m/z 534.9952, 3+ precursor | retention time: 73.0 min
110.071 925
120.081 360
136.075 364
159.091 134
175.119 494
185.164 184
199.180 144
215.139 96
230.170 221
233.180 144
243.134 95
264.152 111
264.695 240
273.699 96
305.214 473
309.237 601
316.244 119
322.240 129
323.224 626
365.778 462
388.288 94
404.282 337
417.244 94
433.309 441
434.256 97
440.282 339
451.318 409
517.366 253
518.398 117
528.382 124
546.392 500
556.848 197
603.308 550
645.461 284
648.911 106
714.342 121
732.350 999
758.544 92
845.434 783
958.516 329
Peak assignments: 175.119 is y1; 264.695 is b2-H2O^2+; 273.699 is b2^2+; 305.214 is tag ion; 417.244 is y3; 518.398 is a2; 528.382 is b2-H2O; 546.392 is b2; 603.308 is y5; 645.461 is b3; 714.342 is y6-H2O; 732.350 is y6; 758.544 is b4; 845.434 is y7; 958.516 is y8
Assignment: K(tmtpro)LVILEGELER 75%; else (tmtpro)-KLVILEGELER 20%
Same sequence; the site is what is uncertain.
Neutral mass: 1601.964 Da

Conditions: Species: Homo sapiens. The proteins had been digested by trypsin. The peptide ions were fragmented by HCD; the mass spectrometer was Orbitrap Exploris 480.